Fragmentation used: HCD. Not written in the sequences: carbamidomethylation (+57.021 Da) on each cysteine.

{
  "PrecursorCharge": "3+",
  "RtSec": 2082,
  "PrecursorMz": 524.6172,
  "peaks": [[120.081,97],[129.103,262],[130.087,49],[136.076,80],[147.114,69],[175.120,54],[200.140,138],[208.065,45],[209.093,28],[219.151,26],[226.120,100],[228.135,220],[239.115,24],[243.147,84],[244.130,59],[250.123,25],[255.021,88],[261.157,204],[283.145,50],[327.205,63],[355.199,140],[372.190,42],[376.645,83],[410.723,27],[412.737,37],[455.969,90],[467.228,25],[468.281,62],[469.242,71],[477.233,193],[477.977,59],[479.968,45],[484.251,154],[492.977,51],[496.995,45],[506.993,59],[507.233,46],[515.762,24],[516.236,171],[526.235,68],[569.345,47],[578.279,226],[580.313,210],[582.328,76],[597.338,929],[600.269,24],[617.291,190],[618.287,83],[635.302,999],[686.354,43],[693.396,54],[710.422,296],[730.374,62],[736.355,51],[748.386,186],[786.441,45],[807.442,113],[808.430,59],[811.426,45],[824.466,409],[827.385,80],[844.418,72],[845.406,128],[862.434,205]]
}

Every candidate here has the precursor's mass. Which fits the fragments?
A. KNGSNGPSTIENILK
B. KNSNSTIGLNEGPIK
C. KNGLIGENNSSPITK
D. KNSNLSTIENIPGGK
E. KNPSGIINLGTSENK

Chosen: E (KNPSGIINLGTSENK). Ion types: b and y; matched: 2 for A, 2 for B, 3 for C, 3 for D and 13 for E.

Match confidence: 99%
Peak annotations:
* 129.10 = y1-H2O
* 130.09 = y1-NH3
* 147.11 = y1
* 200.14 = int. IN-CO
* 226.12 = b2-NH3
* 228.14 = int. IN
* 243.15 = b2
* 244.13 = y2-NH3
* 261.16 = y2
* 355.20 = int. PSGI
* 372.19 = y3-H2O
* 412.74 = b8 2+
* 467.23 = b5-NH3
* 468.28 = int. PSGII
* 477.23 = y4
* 484.25 = b5
* 569.35 = a6
* 578.28 = y5
* 580.31 = b6-NH3
* 582.33 = int. PSGIIN
* 597.34 = b6
* 617.29 = y6-H2O
* 635.30 = y6
* 693.40 = b7-NH3
* 710.42 = b7
* 730.37 = y7-H2O
* 748.39 = y7
* 807.44 = b8-NH3
* 824.47 = b8
* 844.42 = y8-H2O
* 845.41 = y8-NH3
* 862.43 = y8